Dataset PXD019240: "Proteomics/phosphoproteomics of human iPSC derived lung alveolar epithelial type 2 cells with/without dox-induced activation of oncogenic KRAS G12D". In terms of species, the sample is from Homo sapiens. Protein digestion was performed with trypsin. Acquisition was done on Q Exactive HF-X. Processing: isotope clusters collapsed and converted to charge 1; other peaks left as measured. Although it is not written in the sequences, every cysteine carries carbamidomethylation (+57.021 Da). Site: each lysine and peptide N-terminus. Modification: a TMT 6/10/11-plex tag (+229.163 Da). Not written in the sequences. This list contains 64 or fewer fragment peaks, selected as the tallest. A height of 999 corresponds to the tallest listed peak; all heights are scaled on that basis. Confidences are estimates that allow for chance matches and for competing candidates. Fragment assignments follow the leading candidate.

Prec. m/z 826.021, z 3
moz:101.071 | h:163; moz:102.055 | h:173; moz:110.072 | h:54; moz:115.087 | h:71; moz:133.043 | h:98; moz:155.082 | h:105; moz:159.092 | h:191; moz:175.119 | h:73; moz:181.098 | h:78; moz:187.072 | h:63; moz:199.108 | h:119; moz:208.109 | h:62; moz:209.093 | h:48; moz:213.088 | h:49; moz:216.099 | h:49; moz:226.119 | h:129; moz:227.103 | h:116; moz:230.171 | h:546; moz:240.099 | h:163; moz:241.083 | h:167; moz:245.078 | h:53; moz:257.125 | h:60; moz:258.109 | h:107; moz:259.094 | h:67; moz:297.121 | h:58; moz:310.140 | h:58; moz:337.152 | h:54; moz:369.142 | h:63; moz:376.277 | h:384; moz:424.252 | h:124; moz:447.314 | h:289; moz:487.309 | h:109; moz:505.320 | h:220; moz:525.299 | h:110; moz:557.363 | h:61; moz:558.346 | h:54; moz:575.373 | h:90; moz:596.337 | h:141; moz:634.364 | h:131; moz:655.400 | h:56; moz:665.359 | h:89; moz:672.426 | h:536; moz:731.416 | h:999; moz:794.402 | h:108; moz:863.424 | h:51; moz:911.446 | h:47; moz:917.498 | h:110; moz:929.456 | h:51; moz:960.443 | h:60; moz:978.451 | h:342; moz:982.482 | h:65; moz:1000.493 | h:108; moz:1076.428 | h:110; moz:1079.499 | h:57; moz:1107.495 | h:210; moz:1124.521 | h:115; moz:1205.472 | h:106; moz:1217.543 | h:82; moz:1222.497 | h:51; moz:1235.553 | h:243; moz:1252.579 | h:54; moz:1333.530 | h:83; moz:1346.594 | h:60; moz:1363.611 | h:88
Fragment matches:
| m/z | ion |
|---|---|
| 376.28 | y1 |
| 505.32 | y2 |
| 634.36 | y3 |
| 731.42 | y4 |
| 917.50 | y5 |
| 424.25 | b2 |
| 525.30 | b3 |
| 596.34 | b4 |
| 487.31 | y2-H2O |
| 665.36 | b5-H3PO4 |
| 794.40 | b6-H3PO4 |
| 1076.43 | b8-H3PO4 |
| 1205.47 | b9-H3PO4 |
| 1333.53 | b10-H3PO4 |
| 101.07 | immonium Q |
| 102.06 | immonium E |
| 110.07 | immonium H |
| 159.09 | immonium W |
| 230.17 | intact tag |
Putative peptide: GHTAS[Phospho]ES[Phospho]DEQQWPEEK
Assignment confidence: firm
Molecular formula: C93[13C]8H154N24[15N]2O42P2
Monoisotopic mass: 2475.0398 Da
Backbone bonds with an ion: 8 of 15
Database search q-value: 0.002
From protein: Sister chromatid cohesion protein PDS5 homolog B (PDS5B, Q9NTI5)
Location: 1253-1268
Taxon: Homo sapiens
Neutral mass: 2475.041 Da